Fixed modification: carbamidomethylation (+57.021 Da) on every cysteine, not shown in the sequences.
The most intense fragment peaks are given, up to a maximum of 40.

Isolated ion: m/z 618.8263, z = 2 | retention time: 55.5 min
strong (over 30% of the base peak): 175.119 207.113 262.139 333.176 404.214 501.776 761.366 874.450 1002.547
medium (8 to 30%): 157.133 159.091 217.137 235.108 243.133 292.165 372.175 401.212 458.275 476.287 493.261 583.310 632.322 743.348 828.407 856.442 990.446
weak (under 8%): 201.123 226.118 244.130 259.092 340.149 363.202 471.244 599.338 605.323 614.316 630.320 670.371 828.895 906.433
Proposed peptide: AYKLEEVAADK - near certain, 99%
Mass error: -1.4 ppm
Bonds covered: 8 of 10
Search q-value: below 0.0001
Species: Ruegeria pomeroyi
Measured neutral mass: 1235.638 Da
Ion assignments: 874.45 y_8 | 761.37 y_7 | 207.11 a_2 | 501.78 y_9^2 | 404.21 y_4 | 262.14 y_2 | 1002.55 y_9 | 333.18 y_3 | 632.32 y_6 | 476.29 b_4 | 292.17 int. YK | 372.18 int. LEE | 243.13 int. LE | 583.31 y_10^2 | 856.44 y_8-H2O | 458.28 b_4-H2O | 493.26 y_9-NH3^2 | 235.11 b_2 | 614.32 y_6-H2O | 605.32 b_5 | 259.09 int. EE | 471.24 int. LEEV | 363.20 b_3 | 244.13 y_2-H2O

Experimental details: Organisms in this study: Alteromonas macleodii and Ruegeria pomeroyi DSS-3. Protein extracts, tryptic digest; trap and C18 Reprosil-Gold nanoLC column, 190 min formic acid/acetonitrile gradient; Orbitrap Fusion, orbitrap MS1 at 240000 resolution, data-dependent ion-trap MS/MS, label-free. Sample conditions: strain: DSS-3; material: cells; medium: acetate. The digest was prepared with trypsin. The mass spectrometer used for acquisition was Orbitrap Fusion.